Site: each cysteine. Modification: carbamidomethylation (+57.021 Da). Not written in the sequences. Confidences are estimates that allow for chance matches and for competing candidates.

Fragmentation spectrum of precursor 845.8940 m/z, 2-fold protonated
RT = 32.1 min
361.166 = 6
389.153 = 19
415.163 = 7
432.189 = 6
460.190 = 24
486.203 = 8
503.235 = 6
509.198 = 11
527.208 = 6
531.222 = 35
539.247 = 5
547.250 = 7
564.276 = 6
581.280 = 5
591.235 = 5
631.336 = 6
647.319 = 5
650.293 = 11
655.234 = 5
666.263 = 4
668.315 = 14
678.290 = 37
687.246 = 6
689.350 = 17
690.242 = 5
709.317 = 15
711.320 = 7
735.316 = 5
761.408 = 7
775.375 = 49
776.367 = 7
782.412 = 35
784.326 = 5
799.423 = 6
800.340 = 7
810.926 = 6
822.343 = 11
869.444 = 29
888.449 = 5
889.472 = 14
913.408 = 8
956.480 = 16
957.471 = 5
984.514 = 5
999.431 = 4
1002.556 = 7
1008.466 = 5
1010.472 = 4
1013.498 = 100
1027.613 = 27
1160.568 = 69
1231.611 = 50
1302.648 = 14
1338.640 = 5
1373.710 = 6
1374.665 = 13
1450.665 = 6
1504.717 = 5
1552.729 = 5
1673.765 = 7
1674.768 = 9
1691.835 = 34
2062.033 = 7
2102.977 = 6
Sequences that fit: {"ADMAAAFGSSPYM[Dioxidation]IVK": 0.85, "something else": 0.15}
PTMs: dioxidation on M13
Chemical formula: C74H115N17O24S2
Monoisotopic mass: 1689.7742 Da
Precursor mass error: -0.5 ppm
Explained intensity: 52%
Backbone bonds with an ion: 8 of 15
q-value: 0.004
Precursor neutral mass: 1689.773 Da
Residues whose order the peaks leave open: A1-D2, M3-A4, P11-K16
Peak labels: b4 (389.153); a5 (432.189); b5 (460.190); b6 (531.222); a7 (650.293); b7 (678.290); b8 (735.316); y6 (782.412); b9 (822.343); y7 (869.444); y8 (956.480); y9 (1013.498); y10 (1160.568); y11 (1231.611); y12 (1302.648); y14 (1504.717)

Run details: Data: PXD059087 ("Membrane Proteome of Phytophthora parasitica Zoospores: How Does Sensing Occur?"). Sampled organism(s): Phytophthora nicotianae. Recorded for this sample: material: zoospore cell body membrane fraction; time: zoospore stage; medium: V8 liquid medium, then 2% water agar for 7 days, zoospores released in water; extract: membrane-enriched (Mem-PER), SDS-PAGE gel band in-gel tryptic digest. The peptides result from digestion with trypsin. Instrument of acquisition: timsTOF Pro.